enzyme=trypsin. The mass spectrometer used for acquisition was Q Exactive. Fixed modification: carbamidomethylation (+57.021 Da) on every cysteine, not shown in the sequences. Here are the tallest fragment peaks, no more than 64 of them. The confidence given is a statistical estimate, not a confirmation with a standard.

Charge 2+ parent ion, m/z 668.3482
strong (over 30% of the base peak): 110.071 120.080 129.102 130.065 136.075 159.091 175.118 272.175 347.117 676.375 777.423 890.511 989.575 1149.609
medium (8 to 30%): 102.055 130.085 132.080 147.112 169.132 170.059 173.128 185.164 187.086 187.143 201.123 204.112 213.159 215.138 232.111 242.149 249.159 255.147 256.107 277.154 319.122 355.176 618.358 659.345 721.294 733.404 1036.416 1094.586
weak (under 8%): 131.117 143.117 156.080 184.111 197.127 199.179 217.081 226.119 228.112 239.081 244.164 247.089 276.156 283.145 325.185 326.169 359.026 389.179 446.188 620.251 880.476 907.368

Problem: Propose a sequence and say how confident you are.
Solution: WCVLTPQYLR
Confidence in the match: high

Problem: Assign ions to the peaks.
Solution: 136.075: imm Y, 159.091: imm W, 175.118: y1, 185.164: int VL-CO, 187.143: int LT-CO, 197.127: int LT-H2O, 213.159: int VL, 215.138: int LT, 226.119: int PQ, 249.159: int YL-CO, 277.154: int YL, 319.122: a2, 347.117: b2, 389.179: int PQY, 446.188: b3, 659.345: parent-H2O++, 676.375: y5, 777.423: y6, 890.511: y7, 989.575: y8, 1149.609: y9

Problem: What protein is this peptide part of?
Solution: SWAP70 (MEDL_50662, A0A8S3U3N0), residues 242 to 251; the same sequence is also encoded elsewhere (other genes: 1).

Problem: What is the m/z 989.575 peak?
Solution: m/z 989.575 = y8; the last 8 residues (VLTPQYLR), charge 1+.

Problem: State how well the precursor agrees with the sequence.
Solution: The theoretical value, m/z 668.3475, yields a relative error of +1.0 ppm.